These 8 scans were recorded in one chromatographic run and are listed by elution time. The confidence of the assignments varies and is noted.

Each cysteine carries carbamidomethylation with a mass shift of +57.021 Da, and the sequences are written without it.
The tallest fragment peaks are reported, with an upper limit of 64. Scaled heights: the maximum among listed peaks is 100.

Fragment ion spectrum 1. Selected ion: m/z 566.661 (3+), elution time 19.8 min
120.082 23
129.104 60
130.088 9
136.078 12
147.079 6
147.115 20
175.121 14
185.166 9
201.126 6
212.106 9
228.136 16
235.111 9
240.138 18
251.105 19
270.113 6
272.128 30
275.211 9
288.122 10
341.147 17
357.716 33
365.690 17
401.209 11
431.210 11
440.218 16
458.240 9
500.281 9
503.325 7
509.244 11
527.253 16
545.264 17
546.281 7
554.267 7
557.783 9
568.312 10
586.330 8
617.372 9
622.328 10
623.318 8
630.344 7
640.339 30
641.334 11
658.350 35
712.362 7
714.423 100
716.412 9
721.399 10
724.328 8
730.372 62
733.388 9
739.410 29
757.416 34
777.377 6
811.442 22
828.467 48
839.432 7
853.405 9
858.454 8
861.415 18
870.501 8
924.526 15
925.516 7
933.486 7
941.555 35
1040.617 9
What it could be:
#1 SLLSDQILELKSSHK | 90%
From protein: Ninein (NIN, Q8N4C6)
What each peak is:
120.082 23 ?
129.104 60 y1-H2O
130.088 9 y1-NH3
136.078 12 ?
147.079 6 ?
147.115 20 y1
175.121 14 ?
185.166 9 ?
201.126 6 b2
212.106 9 ?
228.136 16 ?
235.111 9 ?
240.138 18 ?
251.105 19 ?
270.113 6 ?
272.128 30 ?
275.211 9 ?
288.122 10 ?
341.147 17 ?
357.716 33 ?
365.690 17 ?
401.209 11 ?
431.210 11 ?
440.218 16 ?
458.240 9 y4
500.281 9 ?
503.325 7 ?
509.244 11 ?
527.253 16 ?
545.264 17 ?
546.281 7 ?
554.267 7 ?
557.783 9 ?
568.312 10 ?
586.330 8 y5
617.372 9 ?
622.328 10 ?
623.318 8 ?
630.344 7 ?
640.339 30 ?
641.334 11 ?
658.350 35 ?
712.362 7 ?
714.423 100 ?
716.412 9 ?
721.399 10 ?
724.328 8 ?
730.372 62 ?
733.388 9 ?
739.410 29 b7-H2O
757.416 34 b7
777.377 6 ?
811.442 22 y7-NH3
828.467 48 y7
839.432 7 ?
853.405 9 ?
858.454 8 ?
861.415 18 ?
870.501 8 b8
924.526 15 y8-NH3
925.516 7 ?
933.486 7 ?
941.555 35 y8
1040.617 9 ?

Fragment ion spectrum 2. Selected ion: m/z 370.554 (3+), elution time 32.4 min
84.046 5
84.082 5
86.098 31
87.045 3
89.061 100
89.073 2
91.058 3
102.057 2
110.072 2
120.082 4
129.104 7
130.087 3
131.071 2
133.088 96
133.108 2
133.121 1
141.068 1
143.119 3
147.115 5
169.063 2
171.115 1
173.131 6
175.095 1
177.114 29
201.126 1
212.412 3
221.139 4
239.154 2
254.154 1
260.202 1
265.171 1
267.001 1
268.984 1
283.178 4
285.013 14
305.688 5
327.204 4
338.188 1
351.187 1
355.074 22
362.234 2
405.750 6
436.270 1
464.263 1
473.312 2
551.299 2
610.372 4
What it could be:
#1 EGLSLHNVLK | 95%
From protein: UDP-glucose:glycoprotein glucosyltransferase 1 (UGGT1, Q9NYU2)
What each peak is:
84.046 5 immonium E-H2O
84.082 5 immonium K-NH3
86.098 31 immonium L/I
87.045 3 ?
89.061 100 ?
89.073 2 ?
91.058 3 ?
102.057 2 a1
110.072 2 immonium H
120.082 4 ?
129.104 7 y1-H2O
130.087 3 y1-NH3
131.071 2 ?
133.088 96 ?
133.108 2 ?
133.121 1 ?
141.068 1 ?
143.119 3 ?
147.115 5 y1
169.063 2 b2-H2O
171.115 1 ?
173.131 6 ?
175.095 1 ?
177.114 29 ?
201.126 1 ?
212.412 3 ?
221.139 4 ?
239.154 2 ?
254.154 1 ?
260.202 1 y2
265.171 1 ?
267.001 1 ?
268.984 1 ?
283.178 4 ?
285.013 14 ?
305.688 5 y5(2+)
327.204 4 ?
338.188 1 ?
351.187 1 ?
355.074 22 ?
362.234 2 y6(2+)
405.750 6 y7(2+)
436.270 1 ?
464.263 1 ?
473.312 2 y4
551.299 2 ?
610.372 4 y5

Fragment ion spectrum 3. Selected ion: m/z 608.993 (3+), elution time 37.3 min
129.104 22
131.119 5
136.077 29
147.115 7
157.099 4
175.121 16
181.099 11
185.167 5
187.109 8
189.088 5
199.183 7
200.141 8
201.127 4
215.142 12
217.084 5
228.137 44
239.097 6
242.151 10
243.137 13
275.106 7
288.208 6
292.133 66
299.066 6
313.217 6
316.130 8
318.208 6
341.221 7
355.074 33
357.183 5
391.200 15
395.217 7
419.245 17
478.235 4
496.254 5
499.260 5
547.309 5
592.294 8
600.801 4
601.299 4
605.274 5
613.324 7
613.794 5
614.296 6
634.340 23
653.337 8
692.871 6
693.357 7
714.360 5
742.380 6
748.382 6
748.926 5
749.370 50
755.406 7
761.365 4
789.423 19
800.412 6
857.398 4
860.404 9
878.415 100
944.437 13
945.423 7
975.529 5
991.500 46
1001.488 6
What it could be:
#1 GVIQAIQK[+43.0058]SDEGHPFR | 35%
What each peak is:
129.104 22 a2
131.119 5 ?
136.077 29 ?
147.115 7 ?
157.099 4 b2
175.121 16 y1
181.099 11 ?
185.167 5 ?
187.109 8 ?
189.088 5 ?
199.183 7 ?
200.141 8 ?
201.127 4 ?
215.142 12 ?
217.084 5 ?
228.137 44 ?
239.097 6 ?
242.151 10 ?
243.137 13 ?
275.106 7 ?
288.208 6 ?
292.133 66 ?
299.066 6 ?
313.217 6 ?
316.130 8 ?
318.208 6 ?
341.221 7 ?
355.074 33 ?
357.183 5 ?
391.200 15 ?
395.217 7 ?
419.245 17 y3
478.235 4 ?
496.254 5 ?
499.260 5 ?
547.309 5 ?
592.294 8 ?
600.801 4 ?
601.299 4 ?
605.274 5 ?
613.324 7 y5
613.794 5 y10-NH3(2+)
614.296 6 y10-NH3(2+) isotope
634.340 23 ?
653.337 8 ?
692.871 6 ?
693.357 7 ?
714.360 5 y12(2+)
742.380 6 y6
748.382 6 ?
748.926 5 ?
749.370 50 ?
755.406 7 ?
761.365 4 ?
789.423 19 ?
800.412 6 ?
857.398 4 y7
860.404 9 ?
878.415 100 ?
944.437 13 y8
945.423 7 ?
975.529 5 ?
991.500 46 ?
1001.488 6 ?

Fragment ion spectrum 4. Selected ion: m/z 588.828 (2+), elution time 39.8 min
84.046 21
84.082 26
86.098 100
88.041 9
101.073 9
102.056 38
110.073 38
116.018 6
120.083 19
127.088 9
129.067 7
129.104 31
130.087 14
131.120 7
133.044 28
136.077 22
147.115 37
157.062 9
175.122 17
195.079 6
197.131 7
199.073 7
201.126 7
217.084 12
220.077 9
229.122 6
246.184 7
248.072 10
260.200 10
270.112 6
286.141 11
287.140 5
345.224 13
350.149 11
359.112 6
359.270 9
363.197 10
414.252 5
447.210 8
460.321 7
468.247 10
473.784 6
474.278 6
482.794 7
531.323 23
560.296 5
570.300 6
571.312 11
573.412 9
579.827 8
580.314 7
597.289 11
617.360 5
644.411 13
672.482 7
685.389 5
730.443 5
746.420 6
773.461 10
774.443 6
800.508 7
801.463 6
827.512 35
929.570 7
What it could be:
#1 CSEQVLTVLK | 80%
What each peak is:
84.046 21 immonium E-H2O
84.082 26 immonium K-NH3
86.098 100 immonium L/I
88.041 9 ?
101.073 9 immonium Q
102.056 38 immonium E
110.073 38 ?
116.018 6 ?
120.083 19 ?
127.088 9 ?
129.067 7 ?
129.104 31 y1-H2O
130.087 14 y1-NH3
131.120 7 ?
133.044 28 a1
136.077 22 ?
147.115 37 y1
157.062 9 ?
175.122 17 ?
195.079 6 ?
197.131 7 ?
199.073 7 ?
201.126 7 ?
217.084 12 ?
220.077 9 a2
229.122 6 ?
246.184 7 ?
248.072 10 b2
260.200 10 y2
270.112 6 ?
286.141 11 ?
287.140 5 ?
345.224 13 ?
350.149 11 ?
359.112 6 b3-H2O
359.270 9 y3
363.197 10 ?
414.252 5 ?
447.210 8 ?
460.321 7 y4
468.247 10 ?
473.784 6 ?
474.278 6 ?
482.794 7 ?
531.323 23 ?
560.296 5 ?
570.300 6 ?
571.312 11 ?
573.412 9 y5
579.827 8 parent-H2O(2+)
580.314 7 parent-NH3(2+)
597.289 11 ?
617.360 5 ?
644.411 13 ?
672.482 7 y6
685.389 5 ?
730.443 5 ?
746.420 6 ?
773.461 10 ?
774.443 6 ?
800.508 7 ?
801.463 6 ?
827.512 35 ?
929.570 7 y8

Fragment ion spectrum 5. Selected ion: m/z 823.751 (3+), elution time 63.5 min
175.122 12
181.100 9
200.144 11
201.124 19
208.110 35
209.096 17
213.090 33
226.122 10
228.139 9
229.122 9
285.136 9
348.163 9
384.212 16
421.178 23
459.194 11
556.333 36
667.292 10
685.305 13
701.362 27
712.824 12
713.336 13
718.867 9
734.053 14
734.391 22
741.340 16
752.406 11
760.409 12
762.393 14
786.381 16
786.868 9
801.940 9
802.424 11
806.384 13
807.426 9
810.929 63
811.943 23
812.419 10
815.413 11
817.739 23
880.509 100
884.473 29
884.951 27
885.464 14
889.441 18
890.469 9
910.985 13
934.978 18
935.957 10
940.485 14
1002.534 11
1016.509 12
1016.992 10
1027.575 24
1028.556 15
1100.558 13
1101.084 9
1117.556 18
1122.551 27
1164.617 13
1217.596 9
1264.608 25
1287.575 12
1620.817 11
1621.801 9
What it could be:
#1 QPPDYTFPSGSGAHFPQVPGGAVR | 90%
From protein: Phosphatidylinositol 4-kinase type 2-alpha (PI4K2A, Q9BTU6)
What each peak is:
175.122 12 y1
181.100 9 ?
200.144 11 ?
201.124 19 ?
208.110 35 b2-H2O
209.096 17 ?
213.090 33 ?
226.122 10 b2
228.139 9 ?
229.122 9 ?
285.136 9 ?
348.163 9 ?
384.212 16 ?
421.178 23 b4-NH3
459.194 11 ?
556.333 36 ?
667.292 10 ?
685.305 13 ?
701.362 27 ?
712.824 12 b14-H2O(2+)
713.336 13 ?
718.867 9 y15(2+)
734.053 14 ?
734.391 22 ?
741.340 16 ?
752.406 11 ?
760.409 12 ?
762.393 14 y16(2+)
786.381 16 ?
786.868 9 ?
801.940 9 ?
802.424 11 ?
806.384 13 ?
807.426 9 ?
810.929 63 y17(2+)
811.943 23 ?
812.419 10 ?
815.413 11 ?
817.739 23 parent-H2O(3+)
880.509 100 y9
884.473 29 ?
884.951 27 ?
885.464 14 ?
889.441 18 ?
890.469 9 ?
910.985 13 ?
934.978 18 y19(2+)
935.957 10 ?
940.485 14 ?
1002.534 11 ?
1016.509 12 y20(2+)
1016.992 10 ?
1027.575 24 y10
1028.556 15 ?
1100.558 13 ?
1101.084 9 ?
1117.556 18 ?
1122.551 27 y22(2+)
1164.617 13 y11
1217.596 9 ?
1264.608 25 ?
1287.575 12 b13-H2O
1620.817 11 y17
1621.801 9 ?

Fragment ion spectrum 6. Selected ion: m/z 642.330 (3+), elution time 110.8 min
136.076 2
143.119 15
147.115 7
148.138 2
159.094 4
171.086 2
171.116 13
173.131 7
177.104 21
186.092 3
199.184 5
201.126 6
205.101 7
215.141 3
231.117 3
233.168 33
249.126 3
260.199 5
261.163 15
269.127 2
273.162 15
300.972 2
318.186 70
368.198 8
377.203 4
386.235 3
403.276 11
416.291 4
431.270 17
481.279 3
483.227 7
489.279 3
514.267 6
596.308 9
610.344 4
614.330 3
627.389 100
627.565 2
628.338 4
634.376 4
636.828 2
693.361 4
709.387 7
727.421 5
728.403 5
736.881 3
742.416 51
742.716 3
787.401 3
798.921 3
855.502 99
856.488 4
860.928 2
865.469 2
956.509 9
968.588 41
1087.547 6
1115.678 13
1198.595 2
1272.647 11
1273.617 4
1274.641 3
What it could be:
#1 GFFTSIGQMTDLIHTEK | 90%
From protein: Prolyl 4-hydroxylase subunit alpha-1 (P4HA1, P13674)
What each peak is:
136.076 2 ?
143.119 15 ?
147.115 7 y1
148.138 2 ?
159.094 4 ?
171.086 2 ?
171.116 13 ?
173.131 7 ?
177.104 21 a2
186.092 3 ?
199.184 5 ?
201.126 6 ?
205.101 7 b2
215.141 3 ?
231.117 3 ?
233.168 33 ?
249.126 3 y4-NH3(2+)
260.199 5 ?
261.163 15 ?
269.127 2 ?
273.162 15 ?
300.972 2 ?
318.186 70 ?
368.198 8 ?
377.203 4 y3
386.235 3 ?
403.276 11 ?
416.291 4 ?
431.270 17 ?
481.279 3 ?
483.227 7 ?
489.279 3 ?
514.267 6 y4
596.308 9 ?
610.344 4 ?
614.330 3 ?
627.389 100 ?
627.565 2 ?
628.338 4 ?
634.376 4 ?
636.828 2 y11(2+)
693.361 4 y12(2+)
709.387 7 ?
727.421 5 ?
728.403 5 ?
736.881 3 y13(2+)
742.416 51 ?
742.716 3 ?
787.401 3 y14(2+)
798.921 3 ?
855.502 99 ?
856.488 4 ?
860.928 2 y15(2+)
865.469 2 ?
956.509 9 y8
968.588 41 ?
1087.547 6 y9
1115.678 13 ?
1198.595 2 y10-NH3
1272.647 11 y11
1273.617 4 ?
1274.641 3 ?

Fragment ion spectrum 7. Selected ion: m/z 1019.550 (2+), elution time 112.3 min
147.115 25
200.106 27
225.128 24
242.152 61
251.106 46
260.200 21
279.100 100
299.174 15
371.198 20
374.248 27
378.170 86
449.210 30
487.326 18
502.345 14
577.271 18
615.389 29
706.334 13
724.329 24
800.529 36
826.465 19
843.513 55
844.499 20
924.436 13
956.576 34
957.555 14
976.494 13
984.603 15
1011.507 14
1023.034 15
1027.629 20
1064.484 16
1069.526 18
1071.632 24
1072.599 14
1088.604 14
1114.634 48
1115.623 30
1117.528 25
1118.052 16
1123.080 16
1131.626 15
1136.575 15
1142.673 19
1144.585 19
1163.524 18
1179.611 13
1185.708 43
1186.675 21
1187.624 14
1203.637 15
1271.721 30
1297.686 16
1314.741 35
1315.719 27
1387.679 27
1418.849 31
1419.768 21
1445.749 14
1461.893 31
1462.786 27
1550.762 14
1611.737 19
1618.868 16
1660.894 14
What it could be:
#1 DYVAQFEASALGK[+43.0058]QLNLK | 90%
From protein: Apolipoprotein A-I (APOA1, P15497)
What each peak is:
147.115 25 y1
200.106 27 int AQ
225.128 24 ?
242.152 61 int QL
251.106 46 a2
260.200 21 y2
279.100 100 b2
299.174 15 int VAQ
371.198 20 ?
374.248 27 y3
378.170 86 b3
449.210 30 b4
487.326 18 y4
502.345 14 ?
577.271 18 b5
615.389 29 y5
706.334 13 b6-H2O
724.329 24 b6
800.529 36 ?
826.465 19 y7-NH3
843.513 55 y7
844.499 20 ?
924.436 13 b8
956.576 34 y8
957.555 14 ?
976.494 13 ?
984.603 15 ?
1011.507 14 ?
1023.034 15 ?
1027.629 20 y9
1064.484 16 b10-H2O
1069.526 18 ?
1071.632 24 ?
1072.599 14 ?
1088.604 14 ?
1114.634 48 ?
1115.623 30 ?
1117.528 25 ?
1118.052 16 ?
1123.080 16 ?
1131.626 15 ?
1136.575 15 ?
1142.673 19 ?
1144.585 19 ?
1163.524 18 ?
1179.611 13 ?
1185.708 43 y11
1186.675 21 ?
1187.624 14 ?
1203.637 15 ?
1271.721 30 ?
1297.686 16 y12-NH3
1314.741 35 y12
1315.719 27 ?
1387.679 27 ?
1418.849 31 ?
1419.768 21 ?
1445.749 14 ?
1461.893 31 ?
1462.786 27 ?
1550.762 14 ?
1611.737 19 ?
1618.868 16 ?
1660.894 14 y15

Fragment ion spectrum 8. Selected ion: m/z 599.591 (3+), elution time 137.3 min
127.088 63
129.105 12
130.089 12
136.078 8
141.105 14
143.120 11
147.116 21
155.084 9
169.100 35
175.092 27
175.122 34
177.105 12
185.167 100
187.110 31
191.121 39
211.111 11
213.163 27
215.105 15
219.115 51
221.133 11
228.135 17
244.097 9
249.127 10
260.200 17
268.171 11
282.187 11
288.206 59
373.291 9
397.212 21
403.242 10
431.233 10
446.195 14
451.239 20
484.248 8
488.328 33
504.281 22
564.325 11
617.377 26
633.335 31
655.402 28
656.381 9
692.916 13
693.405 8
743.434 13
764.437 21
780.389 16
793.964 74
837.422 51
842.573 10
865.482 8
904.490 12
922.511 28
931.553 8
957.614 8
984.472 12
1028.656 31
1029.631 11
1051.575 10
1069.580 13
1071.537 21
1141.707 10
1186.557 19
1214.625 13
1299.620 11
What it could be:
#1 KKDEDEDDNDDGCLK at M+1 | 30%
What each peak is:
127.088 63 ?
129.105 12 b2(2+)
130.089 12 y1-NH3
136.078 8 ?
141.105 14 ?
143.120 11 ?
147.116 21 ?
155.084 9 ?
169.100 35 ?
175.092 27 ?
175.122 34 ?
177.105 12 ?
185.167 100 ?
187.110 31 ?
191.121 39 ?
211.111 11 ?
213.163 27 ?
215.105 15 ?
219.115 51 ?
221.133 11 ?
228.135 17 ?
244.097 9 ?
249.127 10 ?
260.200 17 y2
268.171 11 ?
282.187 11 ?
288.206 59 ?
373.291 9 ?
397.212 21 ?
403.242 10 ?
431.233 10 ?
446.195 14 ?
451.239 20 ?
484.248 8 b4-NH3
488.328 33 ?
504.281 22 ?
564.325 11 ?
617.377 26 ?
633.335 31 ?
655.402 28 ?
656.381 9 ?
692.916 13 ?
693.405 8 ?
743.434 13 ?
764.437 21 ?
780.389 16 ?
793.964 74 ?
837.422 51 ?
842.573 10 ?
865.482 8 ?
904.490 12 ?
922.511 28 ?
931.553 8 ?
957.614 8 ?
984.472 12 ?
1028.656 31 ?
1029.631 11 ?
1051.575 10 ?
1069.580 13 ?
1071.537 21 ?
1141.707 10 ?
1186.557 19 ?
1214.625 13 ?
1299.620 11 ?

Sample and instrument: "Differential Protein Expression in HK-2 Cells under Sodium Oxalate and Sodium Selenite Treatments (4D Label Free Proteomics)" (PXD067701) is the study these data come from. This sample is of Homo sapiens origin. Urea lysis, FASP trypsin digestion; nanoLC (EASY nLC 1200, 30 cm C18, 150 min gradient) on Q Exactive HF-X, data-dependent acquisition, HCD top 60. Recorded for this sample: strain: HK-2; material: cells; treatment: sodium oxalate. Peptides were generated by digestion with trypsin. The peptide ions were fragmented by HCD.